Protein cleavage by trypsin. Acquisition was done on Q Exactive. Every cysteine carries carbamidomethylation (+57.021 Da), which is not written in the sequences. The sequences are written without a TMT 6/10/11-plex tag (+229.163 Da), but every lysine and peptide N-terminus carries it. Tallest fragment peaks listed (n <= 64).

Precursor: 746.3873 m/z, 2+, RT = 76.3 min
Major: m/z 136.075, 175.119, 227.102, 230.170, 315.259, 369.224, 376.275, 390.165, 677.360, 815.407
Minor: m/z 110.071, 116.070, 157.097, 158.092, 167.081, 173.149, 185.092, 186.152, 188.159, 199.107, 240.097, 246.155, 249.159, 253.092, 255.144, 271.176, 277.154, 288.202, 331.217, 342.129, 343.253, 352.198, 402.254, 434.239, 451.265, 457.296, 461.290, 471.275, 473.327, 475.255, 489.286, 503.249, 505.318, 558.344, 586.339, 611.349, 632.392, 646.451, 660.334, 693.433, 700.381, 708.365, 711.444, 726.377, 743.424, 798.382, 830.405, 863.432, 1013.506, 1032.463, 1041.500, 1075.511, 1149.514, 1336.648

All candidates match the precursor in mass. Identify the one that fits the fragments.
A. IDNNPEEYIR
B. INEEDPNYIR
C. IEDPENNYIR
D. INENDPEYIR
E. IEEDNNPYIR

D
A count of matched b and y ions gives 6 for A, 9 for B, 6 for C, 11 for D and 7 for E.

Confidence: confident, 99%
Ion assignments:
| m/z | ion |
|---|---|
| 136.075 | imm. Y |
| 158.092 | y1-NH3 |
| 175.119 | y1 |
| 199.107 | int PE-CO |
| 227.102 | int PE |
| 230.170 | whole tag |
| 249.159 | int YI-CO |
| 271.176 | y2-NH3 |
| 277.154 | int YI |
| 288.202 | y2 |
| 315.259 | a1 |
| 342.129 | int DPE |
| 343.253 | b1 |
| 390.165 | int PEY |
| 434.239 | y3-NH3 |
| 451.265 | y3 |
| 457.296 | b2 |
| 503.249 | int PEYI |
| 558.344 | a3 |
| 586.339 | b3 |
| 660.334 | y5-NH3 |
| 677.360 | y5 |
| 700.381 | b4 |
| 798.382 | b5-NH3 |
| 815.407 | b5 |
| 1013.506 | a7 |
| 1041.500 | b7 |
| 1149.514 | y9 |
Probable second peptide in the scan: TASPEDSDMPDHDLEPPR/3 at m/z 746.68, with y3 369.224, b2 402.254, b3 489.286, y5 611.349, y6 726.377, b6 830.405, y7 863.432, b8 1032.463, y9 1075.511